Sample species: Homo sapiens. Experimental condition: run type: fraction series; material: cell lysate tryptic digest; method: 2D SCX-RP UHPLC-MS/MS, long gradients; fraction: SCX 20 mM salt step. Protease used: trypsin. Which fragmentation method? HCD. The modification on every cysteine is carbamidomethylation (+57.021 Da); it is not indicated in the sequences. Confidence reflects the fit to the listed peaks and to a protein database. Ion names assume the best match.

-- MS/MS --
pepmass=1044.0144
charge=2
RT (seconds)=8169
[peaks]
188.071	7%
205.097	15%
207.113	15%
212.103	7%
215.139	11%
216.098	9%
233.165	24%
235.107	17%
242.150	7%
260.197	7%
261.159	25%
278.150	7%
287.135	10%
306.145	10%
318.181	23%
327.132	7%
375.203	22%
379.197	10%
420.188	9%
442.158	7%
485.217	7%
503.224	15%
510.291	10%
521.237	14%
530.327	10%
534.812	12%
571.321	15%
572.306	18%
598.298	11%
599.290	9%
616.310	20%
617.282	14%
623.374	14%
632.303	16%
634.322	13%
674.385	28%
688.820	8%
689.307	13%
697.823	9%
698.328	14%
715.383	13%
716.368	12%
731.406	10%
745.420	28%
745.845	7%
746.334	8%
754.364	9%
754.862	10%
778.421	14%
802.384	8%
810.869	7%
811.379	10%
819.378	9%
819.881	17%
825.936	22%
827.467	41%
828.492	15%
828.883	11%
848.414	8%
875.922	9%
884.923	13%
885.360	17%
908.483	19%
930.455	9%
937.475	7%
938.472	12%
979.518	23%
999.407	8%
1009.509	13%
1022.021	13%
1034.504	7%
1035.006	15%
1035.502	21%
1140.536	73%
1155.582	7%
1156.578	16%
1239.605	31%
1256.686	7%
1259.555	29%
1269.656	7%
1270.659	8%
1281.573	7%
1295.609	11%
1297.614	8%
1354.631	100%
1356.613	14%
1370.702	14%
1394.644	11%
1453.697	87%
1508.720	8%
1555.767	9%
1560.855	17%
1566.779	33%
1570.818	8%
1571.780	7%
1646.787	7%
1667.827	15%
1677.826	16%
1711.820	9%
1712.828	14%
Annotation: 260.20 (y2), 1140.54 (y11), 1239.61 (y12), 1354.63 (y13), 1453.70 (y14), 1566.78 (y15), 1667.83 (y16), 235.11 (b2), 306.15 (b3), 420.19 (b4), 521.24 (b5), 634.32 (b6), 848.41 (b8), 503.22 (b5-H2O), 616.31 (b6-H2O), 715.38 (b7-H2O), 716.37 (b7-NH3), 930.46 (b9-NH3), 1394.64 (b13-H2O), 207.11 (a2), 278.15 (a3), 1035.01 (precursor-H2O++), 1035.50 (precursor-NH3++), 216.10 (int. AGS), 287.14 (int. ANT)
ID: SFANTLVDVCAYAGSGN[+0.9840]VLK
Certainty: 0.85
Lower-ranked matches: none in contention
Formula: C91H143N23O31S
Precursor error: +4.9 ppm
Taxon: Homo sapiens
Residues the ladder does not order: S1-F2, C10-V18, L19-K20